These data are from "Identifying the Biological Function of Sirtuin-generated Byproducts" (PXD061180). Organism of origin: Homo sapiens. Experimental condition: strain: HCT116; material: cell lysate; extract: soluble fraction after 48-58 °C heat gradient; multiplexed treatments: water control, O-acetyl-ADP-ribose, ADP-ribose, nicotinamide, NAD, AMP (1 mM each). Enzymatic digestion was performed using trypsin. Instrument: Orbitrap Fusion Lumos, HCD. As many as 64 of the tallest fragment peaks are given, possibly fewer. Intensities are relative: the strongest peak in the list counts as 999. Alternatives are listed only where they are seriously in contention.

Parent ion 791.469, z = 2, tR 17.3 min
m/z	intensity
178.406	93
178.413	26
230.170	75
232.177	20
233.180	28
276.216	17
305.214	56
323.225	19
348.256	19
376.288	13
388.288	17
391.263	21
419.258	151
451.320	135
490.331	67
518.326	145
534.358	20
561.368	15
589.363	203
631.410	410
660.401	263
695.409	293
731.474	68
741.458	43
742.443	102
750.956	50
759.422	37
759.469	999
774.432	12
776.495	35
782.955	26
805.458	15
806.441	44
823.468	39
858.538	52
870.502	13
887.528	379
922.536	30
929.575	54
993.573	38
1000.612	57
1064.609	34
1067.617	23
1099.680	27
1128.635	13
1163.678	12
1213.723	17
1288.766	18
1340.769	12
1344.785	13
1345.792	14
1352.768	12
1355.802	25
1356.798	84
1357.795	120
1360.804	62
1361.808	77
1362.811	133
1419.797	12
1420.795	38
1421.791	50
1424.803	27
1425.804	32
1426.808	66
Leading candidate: (tmtpro)-NVAAVQPM(ox)K(tmtpro)
Assignment confidence: almost certain
Molecular formula: C57[13C]14H122N14[15N]4O19S; Explained intensity: 75%; Protein: Ribosome quality control complex subunit NEMF (NEMF, O60524); Location: 861-869; Organism: Homo sapiens
Ions assigned:
451.320,y1
695.409,y3
823.468,y4
922.536,y5
993.573,y6
1064.609,y7
1163.678,y8
419.258,b1
518.326,b2
589.363,b3
660.401,b4
759.469,b5
887.528,b6
534.358,y2-CH4SO
631.410,y3-CH4SO
805.458,y4-H2O
806.441,y4-NH3
858.538,y5-CH4SO
929.575,y6-CH4SO
1000.612,y7-CH4SO
1099.680,y8-CH4SO
741.458,b5-H2O
742.443,b5-NH3
870.502,b6-NH3
1067.617,b8-CH4SO
391.263,a1
490.331,a2
561.368,a3
731.474,a5
782.955,parent-NH3²⁺
305.214,whole tag